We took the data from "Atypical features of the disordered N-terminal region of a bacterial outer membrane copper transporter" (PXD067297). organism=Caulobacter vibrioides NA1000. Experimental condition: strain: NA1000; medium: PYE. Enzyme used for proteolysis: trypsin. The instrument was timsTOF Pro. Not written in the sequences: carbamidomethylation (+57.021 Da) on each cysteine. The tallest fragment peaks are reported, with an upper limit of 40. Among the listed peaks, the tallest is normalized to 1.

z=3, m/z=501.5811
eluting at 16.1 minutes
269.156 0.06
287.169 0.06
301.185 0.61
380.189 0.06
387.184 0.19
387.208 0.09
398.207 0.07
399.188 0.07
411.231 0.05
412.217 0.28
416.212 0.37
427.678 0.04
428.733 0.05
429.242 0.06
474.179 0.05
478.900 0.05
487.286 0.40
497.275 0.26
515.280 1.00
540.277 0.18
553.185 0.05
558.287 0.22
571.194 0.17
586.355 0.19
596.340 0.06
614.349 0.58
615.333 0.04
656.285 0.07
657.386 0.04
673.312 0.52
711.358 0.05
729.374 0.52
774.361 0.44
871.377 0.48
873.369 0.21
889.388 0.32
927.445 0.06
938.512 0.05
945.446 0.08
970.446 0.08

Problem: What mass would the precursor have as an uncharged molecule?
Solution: 1501.721 Da, i.e. (m/z − 1.00728) × 3.

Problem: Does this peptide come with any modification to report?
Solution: None.

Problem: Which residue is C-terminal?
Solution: K (lysine).

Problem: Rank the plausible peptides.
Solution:
1. KGTEVVDTDEQPGK, 99%

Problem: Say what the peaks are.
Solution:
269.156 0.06 b3-H2O
287.169 0.06 b3
301.185 0.61 y3
380.189 0.06 ?
387.184 0.19 int(GTEV)
387.208 0.09 ?
398.207 0.07 b4-H2O
399.188 0.07 b4-NH3
411.231 0.05 y4-H2O
412.217 0.28 y4-NH3
416.212 0.37 b4
427.678 0.04 ?
428.733 0.05 ?
429.242 0.06 y4
474.179 0.05 int(TDEQ)
478.900 0.05 ?
487.286 0.40 a5
497.275 0.26 b5-H2O
515.280 1.00 b5
540.277 0.18 y5-H2O
553.185 0.05 ?
558.287 0.22 y5
571.194 0.17 ?
586.355 0.19 a6
596.340 0.06 b6-H2O
614.349 0.58 b6
615.333 0.04 ?
656.285 0.07 y6-NH3
657.386 0.04 ?
673.312 0.52 y6
711.358 0.05 b7-H2O
729.374 0.52 b7
774.361 0.44 y7
871.377 0.48 y8-H2O
873.369 0.21 ?
889.388 0.32 y8
927.445 0.06 b9-H2O
938.512 0.05 ?
945.446 0.08 b9
970.446 0.08 y9-H2O

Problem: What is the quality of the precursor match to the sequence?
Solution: Since the calculated m/z is 501.5826, the error works out to -3.0 ppm.